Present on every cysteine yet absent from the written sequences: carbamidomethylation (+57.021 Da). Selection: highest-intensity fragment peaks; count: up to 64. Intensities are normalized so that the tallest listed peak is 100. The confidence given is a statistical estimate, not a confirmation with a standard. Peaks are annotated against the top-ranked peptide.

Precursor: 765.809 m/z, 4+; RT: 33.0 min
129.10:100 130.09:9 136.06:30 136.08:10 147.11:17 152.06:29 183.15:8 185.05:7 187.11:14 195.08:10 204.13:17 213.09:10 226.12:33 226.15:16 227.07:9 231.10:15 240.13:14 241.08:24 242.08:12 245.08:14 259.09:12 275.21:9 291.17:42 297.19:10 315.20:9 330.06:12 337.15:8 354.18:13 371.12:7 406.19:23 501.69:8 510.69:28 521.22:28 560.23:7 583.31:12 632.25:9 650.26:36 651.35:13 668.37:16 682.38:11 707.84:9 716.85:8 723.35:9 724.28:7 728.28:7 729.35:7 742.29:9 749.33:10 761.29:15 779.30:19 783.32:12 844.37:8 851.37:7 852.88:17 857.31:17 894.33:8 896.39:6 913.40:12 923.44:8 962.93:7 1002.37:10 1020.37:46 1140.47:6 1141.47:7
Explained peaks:
m/z 147.11: y1
m/z 204.13: y2
m/z 291.17: y3
m/z 406.19: y4
m/z 521.22: y5
m/z 650.26: y6
m/z 779.30: y7
m/z 894.33: y8
m/z 259.09: b2
m/z 1141.47: b19++
m/z 129.10: y1-H2O
m/z 130.09: y1-NH3
m/z 187.11: y2-NH3
m/z 632.25: y6-H2O
m/z 1020.37: y10-H3PO4
m/z 510.69: y10-H3PO4++
m/z 560.23: y11-H3PO4++
m/z 851.37: y16-H3PO4++
m/z 241.08: b2-H2O
m/z 742.29: b6-H2O
m/z 857.31: b7-H2O
m/z 913.40: b15-H2O++
m/z 962.93: b16-H2O++
m/z 231.10: a2
m/z 226.15: internal KP
m/z 227.07: internal ED-H2O
m/z 245.08: internal ED
m/z 583.31: internal PKIED
m/z 682.38: internal PKIEDV
Peptide candidates:
#1 EEEDKEDEEKPKIEDVGS[+79.9663]DEEDDSGK 90%
Modifications: phosphorylation on S18 | Formula: C119H187N30O62P | Calculated mass: 3059.2140 Da | Explained intensity: 59% | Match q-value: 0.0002 | Source protein: Heat shock protein HSP 90-beta (Hsp90ab1, P11499) | Taxon: Mus musculus

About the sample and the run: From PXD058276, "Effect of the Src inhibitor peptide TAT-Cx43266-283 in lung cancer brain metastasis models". Sample origin: Mus musculus. The study tests whether the Src inhibitor peptide TAT-Cx43266-283 acts against lung cancer brain metastasis, using cancer stem cells from the murine LLC lung cancer line in vitro and as intracranial implants in immunocompetent mice. Phosphoproteomics of cells or brain tumour tissue was used to find signalling pathways changed by the peptide. Conditions of this sample: extract: phosphopeptides (titanium dioxide enrichment). The proteins had been digested by trypsin. Instrument for these spectra: Q Exactive.